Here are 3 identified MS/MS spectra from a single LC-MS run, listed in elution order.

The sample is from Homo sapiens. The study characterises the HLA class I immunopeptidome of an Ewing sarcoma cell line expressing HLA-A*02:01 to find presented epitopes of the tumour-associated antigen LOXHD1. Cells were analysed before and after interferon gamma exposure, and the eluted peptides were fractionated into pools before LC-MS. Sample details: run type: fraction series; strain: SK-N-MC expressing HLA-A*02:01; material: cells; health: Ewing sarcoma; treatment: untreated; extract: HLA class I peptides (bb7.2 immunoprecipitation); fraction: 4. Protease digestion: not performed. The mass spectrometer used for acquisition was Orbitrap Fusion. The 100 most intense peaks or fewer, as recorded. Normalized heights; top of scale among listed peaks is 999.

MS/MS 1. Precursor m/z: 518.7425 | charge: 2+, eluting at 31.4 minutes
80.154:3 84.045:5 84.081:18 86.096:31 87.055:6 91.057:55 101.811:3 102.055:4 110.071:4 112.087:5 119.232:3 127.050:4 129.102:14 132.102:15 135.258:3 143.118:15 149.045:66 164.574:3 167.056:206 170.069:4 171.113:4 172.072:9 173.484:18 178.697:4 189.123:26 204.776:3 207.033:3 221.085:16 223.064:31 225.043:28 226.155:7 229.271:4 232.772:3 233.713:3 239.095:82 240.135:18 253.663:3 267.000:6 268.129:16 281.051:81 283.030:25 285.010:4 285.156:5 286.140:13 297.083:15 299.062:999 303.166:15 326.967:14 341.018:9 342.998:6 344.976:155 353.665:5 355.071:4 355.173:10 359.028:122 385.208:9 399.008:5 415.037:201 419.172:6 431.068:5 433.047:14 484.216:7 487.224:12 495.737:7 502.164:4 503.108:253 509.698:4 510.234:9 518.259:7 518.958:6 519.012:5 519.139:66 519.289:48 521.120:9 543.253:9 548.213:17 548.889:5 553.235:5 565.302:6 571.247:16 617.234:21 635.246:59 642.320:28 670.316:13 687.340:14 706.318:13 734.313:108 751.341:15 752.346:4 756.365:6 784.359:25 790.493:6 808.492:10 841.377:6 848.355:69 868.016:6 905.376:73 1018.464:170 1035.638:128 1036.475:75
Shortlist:
- RM[+15.9949]DESVNGI, 90%
Cleavages seen: 6 of 8; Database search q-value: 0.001; Measured neutral mass: 1035.470 Da
Peaks accounted for: 132.102 y1, 189.123 y2, 303.166 y3, 419.172 b3, 548.213 b4, 635.246 b5, 734.313 b6, 848.355 b7, 905.376 b8, 171.113 y2-H2O, 285.156 y3-H2O, 286.140 y3-NH3, 385.208 y4-NH3, 355.173 b3-CH4SO, 484.216 b4-CH4SO, 571.247 b5-CH4SO, 617.234 b5-H2O, 670.316 b6-CH4SO, 784.359 b7-CH4SO, 841.377 b8-CH4SO, 706.318 a6, 1036.475 precursor, 84.045 imm. E-H2O, 86.096 imm. L/I, 87.055 imm. N, 102.055 imm. E, 112.087 imm. R-NH3

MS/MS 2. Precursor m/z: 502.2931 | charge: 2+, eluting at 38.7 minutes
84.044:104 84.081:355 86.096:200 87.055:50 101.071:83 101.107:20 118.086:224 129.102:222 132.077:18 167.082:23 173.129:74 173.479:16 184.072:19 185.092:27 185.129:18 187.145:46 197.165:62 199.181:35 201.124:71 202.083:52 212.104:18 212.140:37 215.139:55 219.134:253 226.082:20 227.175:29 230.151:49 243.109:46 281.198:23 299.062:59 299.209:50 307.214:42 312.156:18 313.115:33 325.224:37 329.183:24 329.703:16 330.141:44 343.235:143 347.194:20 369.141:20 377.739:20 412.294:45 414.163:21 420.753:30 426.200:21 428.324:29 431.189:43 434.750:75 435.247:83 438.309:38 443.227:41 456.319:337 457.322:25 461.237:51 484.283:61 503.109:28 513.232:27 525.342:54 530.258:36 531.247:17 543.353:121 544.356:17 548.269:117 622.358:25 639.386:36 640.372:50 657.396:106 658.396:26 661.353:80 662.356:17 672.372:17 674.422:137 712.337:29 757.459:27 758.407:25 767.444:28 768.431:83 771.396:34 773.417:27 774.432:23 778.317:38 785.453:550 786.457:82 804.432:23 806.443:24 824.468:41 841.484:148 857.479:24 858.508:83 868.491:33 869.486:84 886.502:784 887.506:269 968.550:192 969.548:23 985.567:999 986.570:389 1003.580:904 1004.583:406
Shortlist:
- KTILSNQTV, 99%
Cleavages seen: 7 of 8; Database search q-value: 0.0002; Measured neutral mass: 1002.572 Da
Peaks accounted for: 118.086 y1, 219.134 y2, 347.194 y3, 461.237 y4, 548.269 y5, 661.353 y6, 774.432 y7, 230.151 b2, 343.235 b3, 456.319 b4, 543.353 b5, 657.396 b6, 785.453 b7, 886.502 b8, 201.124 y2-H2O, 329.183 y3-H2O, 443.227 y4-H2O, 530.258 y5-H2O, 531.247 y5-NH3, 857.479 y8-H2O, 212.140 b2-H2O, 325.224 b3-H2O, 438.309 b4-H2O, 525.342 b5-H2O, 639.386 b6-H2O, 640.372 b6-NH3, 767.444 b7-H2O, 768.431 b7-NH3, 868.491 b8-H2O, 434.750 b8-H2O^2, 101.107 a1, 428.324 a4, 757.459 a7, 858.508 a8, 1003.580 precursor, 184.072 internal-SN-H2O, 187.145 internal-TI-CO, 199.181 internal-IL-CO, 202.083 internal-SN, 215.139 internal-TI, 227.175 internal-IL, 243.109 internal-NQ, 330.141 internal-SNQ, 431.189 internal-SNQT, 84.044 imm. Q-NH3, 84.081 imm. K-NH3, 86.096 imm. L/I, 87.055 imm. N, 101.071 imm. Q, 435.247 b8-H2O^2 isotope, 457.322 b4 isotope, 544.356 b5 isotope, 658.396 b6 isotope, 662.356 y6 isotope, 786.457 b7 isotope, 887.506 b8 isotope, 1004.583 precursor isotope

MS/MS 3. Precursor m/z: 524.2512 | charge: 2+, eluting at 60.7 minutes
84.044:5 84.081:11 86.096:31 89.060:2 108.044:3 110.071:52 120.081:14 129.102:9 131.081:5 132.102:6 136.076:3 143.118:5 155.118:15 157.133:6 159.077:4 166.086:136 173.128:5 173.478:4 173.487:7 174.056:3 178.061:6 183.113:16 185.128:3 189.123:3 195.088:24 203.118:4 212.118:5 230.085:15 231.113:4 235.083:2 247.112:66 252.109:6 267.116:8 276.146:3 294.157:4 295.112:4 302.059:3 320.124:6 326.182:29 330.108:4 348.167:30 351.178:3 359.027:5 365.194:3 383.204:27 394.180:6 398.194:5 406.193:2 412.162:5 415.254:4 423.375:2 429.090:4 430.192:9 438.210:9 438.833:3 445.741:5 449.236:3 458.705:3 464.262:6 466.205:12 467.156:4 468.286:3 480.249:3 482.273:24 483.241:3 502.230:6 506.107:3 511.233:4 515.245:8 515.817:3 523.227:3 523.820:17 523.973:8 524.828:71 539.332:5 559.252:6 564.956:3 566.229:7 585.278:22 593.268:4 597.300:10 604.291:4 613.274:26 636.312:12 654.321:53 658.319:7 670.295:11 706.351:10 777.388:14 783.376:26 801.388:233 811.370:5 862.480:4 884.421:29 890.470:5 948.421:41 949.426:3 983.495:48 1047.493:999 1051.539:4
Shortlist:
- VM[+15.9949]FGDVGHGL, 99%
Cleavages seen: 9 of 9; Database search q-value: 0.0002; Measured neutral mass: 1046.488 Da
Peaks accounted for: 132.102 y1, 189.123 y2, 326.182 y3, 383.204 y4, 482.273 y5, 597.300 y6, 654.321 y7, 801.388 y8, 948.421 y9, 247.112 b2, 394.180 b3, 566.229 b5, 430.192 b8^2, 458.705 b9^2, 365.194 y4-H2O, 636.312 y7-H2O, 783.376 y8-H2O, 884.421 y9-CH4SO, 183.113 b2-CH4SO, 502.230 b5-CH4SO, 658.319 b7-CH4SO, 515.245 precursor-H2O^2, 1047.493 precursor, 252.109 internal-GHG, 294.157 internal-VGH, 320.124 internal-FGD, 351.178 internal-VGHG, 467.156 internal-M[+15.9949]FGD, 86.096 imm. L/I, 110.071 imm. H, 120.081 imm. F, 949.426 y9 isotope